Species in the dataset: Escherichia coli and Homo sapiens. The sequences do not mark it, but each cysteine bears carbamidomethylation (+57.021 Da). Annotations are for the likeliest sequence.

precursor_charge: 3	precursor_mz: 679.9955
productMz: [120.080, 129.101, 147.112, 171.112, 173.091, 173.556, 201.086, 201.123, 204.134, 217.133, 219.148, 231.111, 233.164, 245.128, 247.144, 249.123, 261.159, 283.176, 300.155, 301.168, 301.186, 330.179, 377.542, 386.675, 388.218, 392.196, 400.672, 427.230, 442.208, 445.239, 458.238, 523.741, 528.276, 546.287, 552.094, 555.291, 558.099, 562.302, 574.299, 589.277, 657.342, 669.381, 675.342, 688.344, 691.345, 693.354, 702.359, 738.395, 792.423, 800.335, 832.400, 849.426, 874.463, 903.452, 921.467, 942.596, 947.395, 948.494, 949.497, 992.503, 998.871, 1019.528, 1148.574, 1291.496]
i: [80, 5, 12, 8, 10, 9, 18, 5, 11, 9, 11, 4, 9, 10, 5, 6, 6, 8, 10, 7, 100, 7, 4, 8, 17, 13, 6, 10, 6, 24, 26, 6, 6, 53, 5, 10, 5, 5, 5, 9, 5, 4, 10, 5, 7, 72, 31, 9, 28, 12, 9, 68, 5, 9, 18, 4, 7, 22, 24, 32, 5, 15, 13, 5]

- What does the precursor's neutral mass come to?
  From (m/z − 1.00728) × 3 we get 2036.965 Da.

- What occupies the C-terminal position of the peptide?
  Lysine, written K.

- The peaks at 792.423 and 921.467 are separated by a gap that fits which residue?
  It works out to 129.044, which fits glutamate (E) (residue mass 129.043).

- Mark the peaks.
  m/z 301.186: y3
m/z 120.080: F immonium
m/z 693.354: y7
m/z 849.426: b7-H3PO4
m/z 546.287: y6
m/z 992.503: y10
m/z 702.359: b6-H3PO4
m/z 792.423: y8
m/z 458.238: b4-H3PO4
m/z 949.497: b8-H3PO4 M+1
m/z 445.239: y5
m/z 948.494: b8-H3PO4
m/z 201.086: AE internal
m/z 921.467: y9
m/z 388.218: y4
m/z 1019.528: b9-H3PO4
m/z 1148.574: b10-H3PO4
m/z 392.196: PFF internal
m/z 800.335: b6
m/z 147.112: y1
m/z 204.134: y2
m/z 219.148: FV-CO internal
m/z 300.155: VAE internal
m/z 555.291: b5-H3PO4
m/z 173.091: AE-CO internal
m/z 245.128: PF internal
m/z 675.342: y7-H2O
m/z 427.230: y5-H2O
m/z 217.133: PF-CO internal
m/z 233.164: a2
m/z 903.452: y9-H2O
m/z 171.112: VA internal
m/z 283.176: y3-H2O
m/z 947.395: b7
m/z 691.345: PFFVAE internal
m/z 330.179: b3-H3PO4
m/z 261.159: b2
m/z 528.276: y6-H2O
m/z 249.123: FT internal
m/z 562.302: PFFVA internal
m/z 129.101: y1-H2O
m/z 247.144: FV internal
m/z 231.111: FT-H2O internal

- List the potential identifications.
  FLS(ph)QPFFVAEVFTGSPGK (very strong, 99%)

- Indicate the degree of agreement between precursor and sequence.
  The computed m/z is 679.9956; the error is therefore -0.1 ppm.

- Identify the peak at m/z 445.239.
  m/z 445.239 is y5: the last 5 residues (GSPGK), charge 1+.

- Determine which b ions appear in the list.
  b2, b6 and b7.

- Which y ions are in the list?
  y1, y2, y3, y4, y5, y6, y7, y8, y9 and y10.